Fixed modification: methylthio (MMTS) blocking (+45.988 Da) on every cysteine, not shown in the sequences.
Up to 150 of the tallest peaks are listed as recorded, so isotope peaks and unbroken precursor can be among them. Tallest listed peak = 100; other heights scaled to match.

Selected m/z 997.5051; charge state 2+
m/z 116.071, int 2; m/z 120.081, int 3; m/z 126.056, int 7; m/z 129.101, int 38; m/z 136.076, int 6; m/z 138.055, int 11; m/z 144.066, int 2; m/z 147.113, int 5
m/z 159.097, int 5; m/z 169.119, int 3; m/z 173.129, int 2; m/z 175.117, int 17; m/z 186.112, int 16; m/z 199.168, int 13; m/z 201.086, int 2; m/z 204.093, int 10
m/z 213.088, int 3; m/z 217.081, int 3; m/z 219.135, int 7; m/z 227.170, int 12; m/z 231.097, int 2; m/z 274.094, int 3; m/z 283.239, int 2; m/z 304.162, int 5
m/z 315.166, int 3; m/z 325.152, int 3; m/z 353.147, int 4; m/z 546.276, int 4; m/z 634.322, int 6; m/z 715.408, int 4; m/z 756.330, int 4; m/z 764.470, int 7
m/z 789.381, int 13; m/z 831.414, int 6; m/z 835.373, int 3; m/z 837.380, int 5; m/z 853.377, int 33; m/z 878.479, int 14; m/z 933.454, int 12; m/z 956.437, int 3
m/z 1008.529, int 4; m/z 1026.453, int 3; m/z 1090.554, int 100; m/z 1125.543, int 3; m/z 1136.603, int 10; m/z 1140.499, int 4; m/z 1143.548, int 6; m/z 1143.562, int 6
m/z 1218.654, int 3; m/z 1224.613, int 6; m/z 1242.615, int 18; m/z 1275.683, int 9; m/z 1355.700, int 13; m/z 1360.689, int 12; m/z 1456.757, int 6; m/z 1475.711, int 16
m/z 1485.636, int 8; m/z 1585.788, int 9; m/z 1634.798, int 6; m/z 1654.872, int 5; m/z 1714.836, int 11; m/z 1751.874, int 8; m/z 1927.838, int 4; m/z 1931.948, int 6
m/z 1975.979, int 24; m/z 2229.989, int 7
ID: KNYIDSHQEDYVLTLR (99%)
Modifications: none
Molecular formula: C88H136N24O29
Error: +2.6 ppm
Bond coverage: 8 of 15
Source protein: Cytosolic non-specific dipeptidase (CNDP2, A0AAD8GFU1)
Measured neutral mass: 1992.996 Da
Stretches of unproven order: Y3-I4, S6-H7, E9-D10, Y11-L15
Fragment assignments: immonium Y (136.076), y1+ (175.117), b5+ (634.322), y6+ (764.470), y15++ (933.454), y8+ (1008.529), y9+ (1136.603), y11+ (1360.689), y12+ (1475.711), y14+ (1751.874)

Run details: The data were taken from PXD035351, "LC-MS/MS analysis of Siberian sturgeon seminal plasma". The sample derives from Acipenser baerii. Proteomic characterisation of seminal plasma from mature male Siberian sturgeon after hormone-induced spermiation, combining gel-free LC-MS/MS with 2DE and blue native/SDS-PAGE. There are no experimental groups; six males were sampled and each sample was acquired over several MS1 scan ranges. Experimental condition: material: seminal plasma; treatment: LH-RH injection. The digesting enzyme was trypsin. MS instrument: Orbitrap Exploris 480.